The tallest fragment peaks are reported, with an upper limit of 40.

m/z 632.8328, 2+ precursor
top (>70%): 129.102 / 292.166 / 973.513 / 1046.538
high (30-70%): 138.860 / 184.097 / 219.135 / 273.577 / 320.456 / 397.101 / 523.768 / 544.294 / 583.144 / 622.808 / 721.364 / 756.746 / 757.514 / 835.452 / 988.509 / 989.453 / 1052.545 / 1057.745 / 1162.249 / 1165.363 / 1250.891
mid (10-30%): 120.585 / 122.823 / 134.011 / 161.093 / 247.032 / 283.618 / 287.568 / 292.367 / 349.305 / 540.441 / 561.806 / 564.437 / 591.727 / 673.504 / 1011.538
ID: YKPFNAPK(+100.02)LS [unlikely, 35%]
Peak identities: y2 (219.135) | b2 (292.166) | b8^2 (523.768) | y4 (544.294) | b6 (721.364) | y8 (973.513) | b8 (1046.538)

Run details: Biological source: Saccharomyces cerevisiae. The study maps lysine succinylation of proteins in purified mitochondria of Saccharomyces cerevisiae. Mitoplasts from wild type and an LSC1 deletion strain (succinyl-CoA ligase subunit) were analysed in biological triplicates, with anti-succinyllysine enrichment and a protein background aliquot. Experimental condition: material: mitochondria (mitoplasts); genotype: wild type; extract: anti-succinyllysine enrichment. Protein cleavage by trypsin. Which instrument and fragmentation? LTQ Orbitrap Elite and HCD.